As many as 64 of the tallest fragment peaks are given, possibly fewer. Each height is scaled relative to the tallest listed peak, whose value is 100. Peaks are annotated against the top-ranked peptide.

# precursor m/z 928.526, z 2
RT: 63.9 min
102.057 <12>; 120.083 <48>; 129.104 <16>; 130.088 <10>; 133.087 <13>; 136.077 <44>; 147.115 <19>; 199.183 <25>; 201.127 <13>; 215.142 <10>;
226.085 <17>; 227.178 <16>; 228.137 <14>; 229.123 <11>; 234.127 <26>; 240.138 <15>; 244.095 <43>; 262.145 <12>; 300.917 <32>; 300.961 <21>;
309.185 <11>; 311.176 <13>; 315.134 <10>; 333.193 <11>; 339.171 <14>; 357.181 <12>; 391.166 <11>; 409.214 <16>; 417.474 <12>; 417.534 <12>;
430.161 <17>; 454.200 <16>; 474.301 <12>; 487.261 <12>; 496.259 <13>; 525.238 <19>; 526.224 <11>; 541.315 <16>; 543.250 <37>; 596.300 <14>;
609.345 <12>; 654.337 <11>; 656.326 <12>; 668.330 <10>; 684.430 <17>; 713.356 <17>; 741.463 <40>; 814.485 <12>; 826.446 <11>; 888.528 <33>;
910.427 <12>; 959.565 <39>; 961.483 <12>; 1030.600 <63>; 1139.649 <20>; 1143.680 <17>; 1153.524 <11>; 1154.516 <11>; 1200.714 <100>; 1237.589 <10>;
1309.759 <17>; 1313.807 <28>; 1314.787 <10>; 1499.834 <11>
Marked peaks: 147.115 = y1, 474.301 = y4, 684.430 = y6, 741.463 = y7, 888.528 = y8, 959.565 = y9, 1030.600 = y10, 1143.680 = y11, 1200.714 = y12, 1313.807 = y13, 1499.834 = y15, 244.095 = b2, 357.181 = b3, 543.250 = b5, 656.326 = b6, 713.356 = b7, 826.446 = b8, 129.104 = y1-H2O, 130.088 = y1-NH3, 226.085 = b2-H2O, 339.171 = b3-H2O, 454.200 = b4-H2O, 525.238 = b5-H2O, 526.224 = b5-NH3, 102.057 = a1, 201.127 = ID-CO internal, 228.137 = NI internal, 229.123 = ID internal, 120.083 = immonium F
Peptide call: ENIDAIGIAAFGPIDIVK
Match confidence: 99%
Alternative assignments: none close
Chemical formula: C85H138N20O26
Calculated monoisotopic mass: 1855.0091 Da
Share of listed intensity explained: 57%
Backbone bonds with an ion: 12 of 17
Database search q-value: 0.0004
Termini: one end was not made by the enzyme
Residues whose order the peaks leave open: E1-N2, D4-A5, P13-I14, D15-V17

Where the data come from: Sample details: material: bacterial cells; medium: meat simulation medium; time: exponential growth phase. Digested with trypsin. Mass spectrometer: Q Exactive HF-X. Fragmentation method: HCD.